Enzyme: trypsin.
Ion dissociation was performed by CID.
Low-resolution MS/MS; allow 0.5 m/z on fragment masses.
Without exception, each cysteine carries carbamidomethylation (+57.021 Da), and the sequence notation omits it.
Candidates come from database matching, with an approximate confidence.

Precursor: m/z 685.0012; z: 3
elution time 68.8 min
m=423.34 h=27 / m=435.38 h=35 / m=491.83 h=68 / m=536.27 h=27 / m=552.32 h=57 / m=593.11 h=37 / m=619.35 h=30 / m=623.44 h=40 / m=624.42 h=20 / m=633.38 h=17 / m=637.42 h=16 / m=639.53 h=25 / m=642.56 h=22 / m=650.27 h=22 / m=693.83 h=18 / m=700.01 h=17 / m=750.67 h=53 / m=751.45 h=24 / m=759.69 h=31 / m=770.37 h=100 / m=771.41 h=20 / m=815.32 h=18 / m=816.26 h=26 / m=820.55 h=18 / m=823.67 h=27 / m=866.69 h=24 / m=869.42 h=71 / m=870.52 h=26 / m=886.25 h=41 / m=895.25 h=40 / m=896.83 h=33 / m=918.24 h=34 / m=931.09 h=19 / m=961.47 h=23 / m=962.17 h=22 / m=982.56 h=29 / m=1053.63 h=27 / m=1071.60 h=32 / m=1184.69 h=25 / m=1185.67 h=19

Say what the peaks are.
y3: 423.34
y7++: 435.38
y8++: 491.83
b5 or b10++: 536.27
y4: 552.32
b11++: 593.11
b6-H2O: 619.35
y5: 623.44
y5 iso1: 624.42
b12-H2O++: 633.38
b6: 637.42
b12++: 642.56
y12-H2O++: 700.01
y13++: 759.69
y6: 770.37
y6 iso1: 771.41
y14++ or b15++: 816.26
b16++: 866.69
y7: 869.42
y7 iso1: 870.52
y16++: 895.25
b17-H2O++: 931.09
y8: 982.56
b10: 1071.60
b11: 1184.69
b11 iso1: 1185.67

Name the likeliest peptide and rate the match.
YTSALTYDGVLVM(ox)AETFR
Confidence: confident

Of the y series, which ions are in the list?
y3, y4, y5, y6, y7, y8, y13 and y16.

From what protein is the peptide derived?
Glutamate receptor 4 (Gria4, Q9Z2W8, Mus musculus), residues 296 to 313 (other genes whose proteins hold it: 2).

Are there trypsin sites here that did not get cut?
Missed cleavages: none.

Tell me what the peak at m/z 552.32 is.
m/z 552.32: y4, the last 4 residues (ETFR), charge 1+.